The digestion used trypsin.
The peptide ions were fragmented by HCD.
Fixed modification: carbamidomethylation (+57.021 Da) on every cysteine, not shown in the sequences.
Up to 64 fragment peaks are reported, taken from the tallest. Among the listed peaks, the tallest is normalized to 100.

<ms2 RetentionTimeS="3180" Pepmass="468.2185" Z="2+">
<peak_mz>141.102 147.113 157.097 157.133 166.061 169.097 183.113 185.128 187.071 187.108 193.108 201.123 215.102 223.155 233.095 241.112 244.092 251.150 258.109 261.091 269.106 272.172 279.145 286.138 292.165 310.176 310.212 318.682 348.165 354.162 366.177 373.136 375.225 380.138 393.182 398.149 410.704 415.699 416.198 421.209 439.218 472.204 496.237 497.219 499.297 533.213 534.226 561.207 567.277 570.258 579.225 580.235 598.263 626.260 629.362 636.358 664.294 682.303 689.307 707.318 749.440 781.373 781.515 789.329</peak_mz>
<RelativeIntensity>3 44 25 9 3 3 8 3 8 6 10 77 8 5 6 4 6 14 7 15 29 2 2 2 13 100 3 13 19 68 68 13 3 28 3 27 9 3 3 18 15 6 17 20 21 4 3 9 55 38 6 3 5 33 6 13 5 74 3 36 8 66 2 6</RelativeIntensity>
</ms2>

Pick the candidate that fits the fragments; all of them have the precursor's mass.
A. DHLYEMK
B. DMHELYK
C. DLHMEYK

C, i.e. DLHMEYK. Totals of matched b and y ions: 5 for A, 5 for B and 11 for C.

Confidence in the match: firm, 99%
Matched peaks:
  147.113 y1
  310.176 y2
  439.218 y3
  570.258 y4
  707.318 y5
  354.162 y5^2
  410.704 y6^2
  366.177 b3
  497.219 b4
  626.260 b5
  789.329 b6
  292.165 y2-18
  421.209 y3-18
  689.307 y5-18
  348.165 b3-18
  201.123 a2
  598.263 a5
  223.155 int LH-28
  233.095 int ME-28
  241.112 int HM-28
  251.150 int LH
  261.091 int ME
  269.106 int HM
  380.138 int HME-18
  398.149 int HME